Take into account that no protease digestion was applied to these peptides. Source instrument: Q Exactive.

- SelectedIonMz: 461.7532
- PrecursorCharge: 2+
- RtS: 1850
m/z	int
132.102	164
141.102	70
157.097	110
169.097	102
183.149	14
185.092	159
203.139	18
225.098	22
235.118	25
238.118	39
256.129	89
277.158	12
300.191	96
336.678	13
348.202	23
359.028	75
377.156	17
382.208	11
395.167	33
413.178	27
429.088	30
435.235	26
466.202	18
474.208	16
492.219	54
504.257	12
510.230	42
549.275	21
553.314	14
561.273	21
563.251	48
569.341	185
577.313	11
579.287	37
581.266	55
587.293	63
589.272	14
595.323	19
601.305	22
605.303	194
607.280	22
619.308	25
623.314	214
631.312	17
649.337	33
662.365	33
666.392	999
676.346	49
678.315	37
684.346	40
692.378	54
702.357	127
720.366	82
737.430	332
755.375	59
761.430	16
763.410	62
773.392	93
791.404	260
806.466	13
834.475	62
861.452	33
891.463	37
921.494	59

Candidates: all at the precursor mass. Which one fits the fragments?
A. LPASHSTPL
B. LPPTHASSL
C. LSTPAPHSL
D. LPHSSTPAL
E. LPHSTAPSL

Best fit: D
Per candidate, the matched b and y ions number 2 for A, 2 for B, 2 for C, 8 for D and 4 for E.

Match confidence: 99%
Marked peaks: [(132.102, "y1"), (183.149, "a2"), (203.139, "y2"), (300.191, "y3"), (348.202, "b3"), (413.178, "int HSST"), (435.235, "b4"), (504.257, "b5-H2O"), (510.230, "int PHSST"), (595.323, "a6"), (605.303, "b6-H2O"), (607.280, "int PHSSTP"), (623.314, "b6"), (702.357, "b7-H2O"), (720.366, "b7"), (763.410, "a8"), (773.392, "b8-H2O"), (791.404, "b8")]